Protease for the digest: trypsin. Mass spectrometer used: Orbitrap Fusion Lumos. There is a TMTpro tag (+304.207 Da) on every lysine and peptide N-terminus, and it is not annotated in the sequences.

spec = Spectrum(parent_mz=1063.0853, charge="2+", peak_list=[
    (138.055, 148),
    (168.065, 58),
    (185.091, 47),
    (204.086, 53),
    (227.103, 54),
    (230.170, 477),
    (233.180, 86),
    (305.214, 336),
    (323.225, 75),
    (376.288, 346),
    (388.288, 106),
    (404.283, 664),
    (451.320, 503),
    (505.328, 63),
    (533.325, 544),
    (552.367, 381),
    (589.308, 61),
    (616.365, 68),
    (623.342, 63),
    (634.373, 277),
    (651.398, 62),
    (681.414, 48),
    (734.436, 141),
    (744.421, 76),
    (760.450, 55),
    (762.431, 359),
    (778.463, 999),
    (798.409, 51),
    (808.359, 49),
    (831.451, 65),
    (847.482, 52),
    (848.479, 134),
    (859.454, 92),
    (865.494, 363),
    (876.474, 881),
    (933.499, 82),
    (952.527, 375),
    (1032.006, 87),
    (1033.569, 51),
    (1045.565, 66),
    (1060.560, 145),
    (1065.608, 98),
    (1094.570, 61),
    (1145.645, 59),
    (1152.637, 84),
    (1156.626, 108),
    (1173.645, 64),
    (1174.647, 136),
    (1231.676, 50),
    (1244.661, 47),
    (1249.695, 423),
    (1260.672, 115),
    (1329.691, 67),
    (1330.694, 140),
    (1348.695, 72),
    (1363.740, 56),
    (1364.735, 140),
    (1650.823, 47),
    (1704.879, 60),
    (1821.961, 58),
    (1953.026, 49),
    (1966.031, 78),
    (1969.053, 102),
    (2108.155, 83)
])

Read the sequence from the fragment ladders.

At charge 2+, a precursor m/z of 1063.0853 gives a neutral mass of 2124.156 Da.

y ions in order from the C-terminus, measured from water plus a proton (19.018):
y1 451.320: +432.302 = K(+304.21)
y2 552.367: +101.047 = T
y3 681.414: +129.047 = E
y4 778.463: +97.049 = P
y5 865.494: +87.031 = S
y6 952.527: +87.033 = S
y7 1065.608: +113.081 = L/I
y8 1152.637: +87.029 = S
y9 1249.695: +97.058 = P
y10 1363.740: +114.045 = N
From the end of the y ladder to the whole peptide (MH+): 761.42 = an open gap

b-ion ladder, read starting at the N-terminus, from a single proton (1.007):
b1 404.283: +403.276 = V with the terminal +304.21
b2 533.325: +129.042 = E
b3 634.373: +101.048 = T
b4 762.431: +128.058 = Q
b5 876.474: +114.043 = N
b7 1060.560: +184.086 = tentatively P + S, order unknown
b8 1173.645: +113.085 = L/I
b9 1260.672: +87.027 = S

The matching peptide is VETQNPSLSSPETK; 2124.156 Da is its calculated mass. The ladders do not distinguish L from I.

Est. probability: 0.99
Fragment ions:
185.091	internal-PS
227.103	internal-PE
305.214	whole tag
376.288	a1
404.283	b1
451.320	y1
505.328	a2
533.325	b2
552.367	y2
616.365	b3-H2O
634.373	b3
681.414	y3
734.436	a4
744.421	b4-H2O
760.450	y4-H2O
762.431	b4
778.463	y4
847.482	y5-H2O
848.479	a5
859.454	b5-NH3
865.494	y5
876.474	b5
952.527	y6
1060.560	b7
1065.608	y7
1145.645	a8
1152.637	y8
1156.626	b8-NH3
1173.645	b8
1231.676	y9-H2O
1249.695	y9
1260.672	b9
1329.691	b10-H2O
1363.740	y10